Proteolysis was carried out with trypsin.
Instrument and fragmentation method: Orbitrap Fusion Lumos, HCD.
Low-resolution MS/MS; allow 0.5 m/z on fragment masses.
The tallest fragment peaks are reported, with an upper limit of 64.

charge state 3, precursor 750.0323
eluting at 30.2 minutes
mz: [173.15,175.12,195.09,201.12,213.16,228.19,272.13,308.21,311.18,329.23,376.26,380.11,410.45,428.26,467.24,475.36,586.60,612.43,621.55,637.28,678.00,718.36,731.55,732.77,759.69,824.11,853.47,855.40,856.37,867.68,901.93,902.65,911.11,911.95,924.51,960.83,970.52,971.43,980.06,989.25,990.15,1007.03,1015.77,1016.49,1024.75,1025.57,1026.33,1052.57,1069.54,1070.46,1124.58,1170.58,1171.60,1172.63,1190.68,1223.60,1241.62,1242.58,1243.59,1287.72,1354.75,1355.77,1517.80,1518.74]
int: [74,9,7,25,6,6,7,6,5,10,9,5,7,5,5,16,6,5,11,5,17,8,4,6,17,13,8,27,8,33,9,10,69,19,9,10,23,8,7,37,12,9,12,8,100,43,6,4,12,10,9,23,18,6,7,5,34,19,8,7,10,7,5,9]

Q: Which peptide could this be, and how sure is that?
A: TVAGVSSEYLATVDHQDGKDR (confidence 99%)

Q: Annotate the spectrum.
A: 173.15 -> a2, 175.12 -> y1, 201.12 -> b2, 311.18 -> b4-H2O, 329.23 -> b4, 428.26 -> b5, 475.36 -> y4, 612.43 -> y11-H2O++, 621.55 -> y11++, 678.00 -> y12++, 718.36 -> y6, 731.55 -> b8, 759.69 -> y13++, 824.11 -> y14++, 855.40 -> y7, 856.37 -> y7 iso1, 867.68 -> y15++, 901.93 -> y16-H2O++, 911.11 -> y16++, 960.83 -> y17++, 970.52 -> y8, 971.43 -> y8 iso1, 989.25 -> y18++, 1024.75 -> y19++, 1052.57 -> y9-NH3, 1069.54 -> y9, 1070.46 -> y9 iso1, 1170.58 -> y10, 1171.60 -> y10 iso1, 1223.60 -> y11-H2O, 1241.62 -> y11, 1242.58 -> y11 iso1, 1354.75 -> y12, 1355.77 -> y12 iso1, 1517.80 -> y13

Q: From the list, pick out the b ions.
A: b2, b4, b5 and b8.

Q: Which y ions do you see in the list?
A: y1, y4, y6, y7, y8, y9, y10, y11, y12, y13, y14, y15, y16, y17, y18 and y19.